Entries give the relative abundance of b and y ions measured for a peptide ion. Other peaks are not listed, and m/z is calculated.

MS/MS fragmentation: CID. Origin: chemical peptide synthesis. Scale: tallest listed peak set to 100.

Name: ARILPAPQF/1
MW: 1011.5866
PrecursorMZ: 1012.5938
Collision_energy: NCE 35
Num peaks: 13
294.145 2 y2
341.230 6 b3
391.198 100 y3
454.314 21 b4
462.235 6 y4
551.366 4 b5
559.287 55 y5
622.404 31 b6
672.372 15 y6
719.456 4 b7
785.456 4 y7
847.515 54 b8
941.557 4 y8

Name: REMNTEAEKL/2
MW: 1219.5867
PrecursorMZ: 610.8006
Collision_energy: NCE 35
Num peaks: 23
260.197 14 y2
286.151 2 b2
295.163 1 y5++
316.645 1 b5++
381.166 1 b6++
389.239 3 y3
417.191 3 b3
460.277 8 y4
468.229 1 y8++
481.206 1 b8++
531.234 5 b4
532.750 1 y9++
545.253 6 b9++
589.319 4 y5
632.282 5 b5
690.367 2 y6
761.325 33 b6
804.410 2 y7
832.362 35 b7
935.450 1 y8
961.404 100 b8
1064.493 1 y9
1089.499 5 b9

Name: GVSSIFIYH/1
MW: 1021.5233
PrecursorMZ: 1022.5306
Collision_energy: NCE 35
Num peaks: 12
319.140 35 y2
331.161 1 b4
432.224 50 y3
444.245 12 b5
579.293 100 y4
591.314 35 b6
692.377 20 y5
704.398 73 b7
779.409 27 y6
866.441 49 y7
867.461 84 b8
965.509 1 y8

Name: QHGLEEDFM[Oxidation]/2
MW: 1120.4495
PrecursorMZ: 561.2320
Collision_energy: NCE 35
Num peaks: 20
166.053 31 y1
266.125 3 b2
283.140 1 b5++
313.122 57 y2
323.146 2 b3
347.661 1 b6++
405.175 1 b7++
428.149 33 y3
436.230 10 b4
478.709 11 b8++
497.203 3 y8++
557.191 1 y4
565.273 1 b5
686.234 8 y5
694.315 31 b6
799.318 1 y6
809.342 23 b7
856.339 4 y7
956.411 100 b8
993.398 1 y8

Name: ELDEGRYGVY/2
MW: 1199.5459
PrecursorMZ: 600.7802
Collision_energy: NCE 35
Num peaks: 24
182.081 56 y1
243.134 6 b2
281.150 12 y2
329.171 2 y5++
338.171 8 y3
358.161 4 b3
422.203 8 y7++
432.198 1 b7++
460.709 10 b8++
479.717 21 y8++
487.203 32 b4
501.234 81 y4
510.243 100 b9++
536.259 7 y9++
544.225 1 b5
657.336 9 y5
700.326 20 b6
714.357 66 y6
843.400 21 y7
863.389 6 b7
920.411 16 b8
958.427 51 y8
1019.479 71 b9
1071.510 1 y9

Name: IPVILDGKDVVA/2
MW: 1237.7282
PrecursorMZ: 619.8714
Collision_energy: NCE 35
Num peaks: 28
189.123 6 y2
211.144 10 b2
288.192 1 y3
310.213 59 b3
352.185 1 y7++
403.219 1 y4
408.727 1 y8++
418.766 1 b8++
423.297 80 b4
465.269 1 y9++
476.279 10 b9++
525.813 38 b10++
531.314 4 y5
536.381 71 b5
563.329 79 y11++
575.348 100 b11++
588.335 26 y6
651.408 18 b6
703.362 75 y7
708.429 7 b7
816.446 72 y8
836.524 9 b8
929.530 48 y9
951.551 8 b9
1028.599 16 y10
1050.619 33 b10
1125.651 3 y11
1149.688 2 b11

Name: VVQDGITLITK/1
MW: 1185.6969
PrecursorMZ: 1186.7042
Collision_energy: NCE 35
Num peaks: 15
361.245 2 y3
442.230 6 b4
474.329 14 y4
499.251 4 b5
575.376 39 y5
612.335 11 b6
688.460 4 y6
713.383 15 b7
745.482 100 y7
826.467 37 b8
860.509 20 y8
939.551 23 b9
988.567 12 y9
1040.599 9 b10
1087.636 2 y10

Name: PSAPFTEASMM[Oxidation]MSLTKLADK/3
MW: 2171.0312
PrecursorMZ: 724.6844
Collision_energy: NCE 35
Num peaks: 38
256.129 3 b3
262.140 1 y2
333.177 3 y3
338.205 1 y6++
353.182 2 b4
438.263 3 y8++
446.261 3 y4
500.250 5 b5
574.356 4 y5
577.301 3 y10++
601.298 3 b6
642.822 5 y11++
675.404 10 y6
686.338 14 y12++
730.341 2 b7
786.378 6 y14++
788.488 6 y7
801.378 5 b8
836.901 43 y15++
875.520 3 y8
888.410 10 b9
910.436 5 y16++
920.438 3 b17++
955.957 5 b18++
958.962 100 y17++
994.481 42 y18++
1006.560 5 y9
1013.470 13 b19++
1019.450 3 b10
1037.996 33 y19++
1153.596 2 y10
1166.486 1 b11
1284.636 1 y11
1297.526 1 b12
1371.668 1 y12
1442.705 1 y13
1497.642 1 b14
1598.690 1 b15

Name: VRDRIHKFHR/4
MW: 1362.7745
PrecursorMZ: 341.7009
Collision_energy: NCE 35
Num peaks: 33
153.754 1 y3+++
156.593 5 y2++
175.119 24 y1
176.440 2 b4+++
186.106 1 b3++
230.127 12 y3++
242.138 1 y5+++
256.177 2 b2
259.821 2 b6+++
264.156 7 b4++
279.833 1 y6+++
294.174 15 y4++
302.519 46 b7+++
312.178 23 y2
320.698 2 b5++
331.867 20 y7+++
351.542 24 b8+++
362.704 2 y5++
370.209 5 y8+++
371.204 9 b3
389.228 30 b6++
397.228 100 b9+++
419.246 2 y6++
422.243 1 y9+++
453.275 33 b7++
459.246 27 y3
497.296 1 y7++
527.305 2 b4
554.810 1 y8++
587.341 3 y4
595.339 1 b9++
640.389 1 b5
724.400 1 y5

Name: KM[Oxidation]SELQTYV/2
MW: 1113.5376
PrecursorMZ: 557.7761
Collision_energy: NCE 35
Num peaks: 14
246.610 21 b4++
276.138 6 b2
281.150 27 y2
382.197 12 y3
417.705 2 b7++
492.212 6 b4
499.237 100 b8++
510.256 14 y4
605.296 11 b5
623.340 10 y5
733.355 32 b6
834.403 44 b7
839.415 4 y7
997.466 10 b8

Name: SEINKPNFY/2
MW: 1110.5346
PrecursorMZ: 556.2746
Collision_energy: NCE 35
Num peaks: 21
182.081 21 y1
217.082 51 b2
329.150 16 y2
330.166 22 b3
335.182 1 b6++
391.695 1 y6++
392.203 1 b7++
443.193 6 y3
444.209 18 b4
448.237 40 y7++
465.738 38 b8++
512.759 2 y8++
540.245 39 y4
572.304 16 b5
668.340 26 y5
669.357 9 b6
782.383 80 y6
783.400 49 b7
895.467 100 y7
930.468 59 b8
1024.510 1 y8

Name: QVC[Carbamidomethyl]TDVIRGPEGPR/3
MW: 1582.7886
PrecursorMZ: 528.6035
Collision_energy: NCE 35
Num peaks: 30
175.119 2 y1
228.134 5 b2
272.172 1 y2
278.148 5 y5++
306.659 4 y6++
329.193 12 y3
384.709 42 y7++
388.165 1 b3
441.251 61 y8++
458.236 4 y4
486.750 100 b8++
489.213 2 b4
490.785 42 y9++
515.261 2 b9++
548.299 33 y10++
555.289 6 y5
598.823 51 y11++
604.240 4 b5
612.310 17 y6
628.309 2 b11++
656.819 1 b12++
678.838 98 y12++
703.308 1 b6
705.346 1 b13++
728.372 6 y13++
768.411 1 y7
816.392 1 b7
881.495 1 y8
972.493 1 b8
1029.515 1 b9

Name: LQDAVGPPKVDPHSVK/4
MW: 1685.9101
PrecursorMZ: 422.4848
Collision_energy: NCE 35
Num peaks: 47
147.113 1 y1
157.429 1 y4+++
167.110 1 y3++
228.122 1 y6+++
235.640 4 y4++
242.150 4 b2
246.181 1 y2
261.145 1 y7+++
284.166 92 y5++
303.843 1 y8+++
333.213 2 y3
336.194 1 y9+++
341.680 1 y6++
357.177 1 b3
368.545 1 y10+++
387.552 1 y11+++
391.214 1 y7++
428.214 1 b4
444.254 1 y13+++
452.242 1 b13+++
453.756 1 b9++
455.261 1 y8++
470.272 3 y4
481.253 1 b14+++
482.596 10 y14+++
503.290 1 b10++
503.788 1 y9++
514.275 1 b15+++
525.283 3 y15+++
527.282 3 b5
552.314 7 y10++
560.803 100 b11++
567.325 1 y5
580.825 8 y11++
584.304 2 b6
609.330 1 b12++
630.359 3 y12++
681.357 1 b7
682.352 1 y6
721.375 1 b14++
723.391 1 y14++
778.409 1 b8
781.420 1 y7
787.420 1 y15++
906.504 1 b9
909.515 1 y8
1006.568 1 y9